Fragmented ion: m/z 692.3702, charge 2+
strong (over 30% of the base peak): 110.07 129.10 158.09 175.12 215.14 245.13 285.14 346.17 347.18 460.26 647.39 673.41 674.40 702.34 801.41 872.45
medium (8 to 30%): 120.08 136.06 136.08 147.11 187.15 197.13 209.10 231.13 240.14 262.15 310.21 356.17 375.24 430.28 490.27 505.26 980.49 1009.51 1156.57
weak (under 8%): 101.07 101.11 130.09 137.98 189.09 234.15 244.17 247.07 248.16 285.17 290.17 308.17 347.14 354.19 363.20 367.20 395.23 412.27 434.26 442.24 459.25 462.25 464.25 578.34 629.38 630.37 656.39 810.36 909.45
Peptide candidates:
#1 KVFHAVPDDTVR: 0.99
Chemical formula: C62H98N18O18; Theoretical neutral mass: 1382.7306 Da; Error: -3.5 ppm; Share of listed intensity explained: 33%; Bond coverage: 8 of 11; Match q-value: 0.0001; Organism: Neurospora crassa; Measured neutral mass: 1382.726 Da; Residues whose order the peaks leave open: K1-V2, P7-D8, T10-V11
Ion assignments:
y1	175.12
y4	490.27
y6	702.34
y7	801.41
y8	872.45
y10	1156.57
b3	375.24
b9	1009.51
b9++	505.26
y1-NH3	158.09
a1	101.11
HAV internal	308.17
FHA internal	356.17
imm(H)	110.07
imm(F)	120.08

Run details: Sample origin: Neurospora crassa. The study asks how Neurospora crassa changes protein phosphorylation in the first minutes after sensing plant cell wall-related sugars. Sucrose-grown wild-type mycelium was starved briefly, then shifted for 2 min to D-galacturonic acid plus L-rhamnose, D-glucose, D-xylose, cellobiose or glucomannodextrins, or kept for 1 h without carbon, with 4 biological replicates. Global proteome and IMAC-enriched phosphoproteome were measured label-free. Conditions of this sample: strain: FGSC 2489; genotype: wild type; medium: Vogel's salts, pre-grown on 2% sucrose; treatment: cellobiose; dose: 0.5%; time: 2 minute. Proteins were digested with trypsin. Spectrometer: Q Exactive.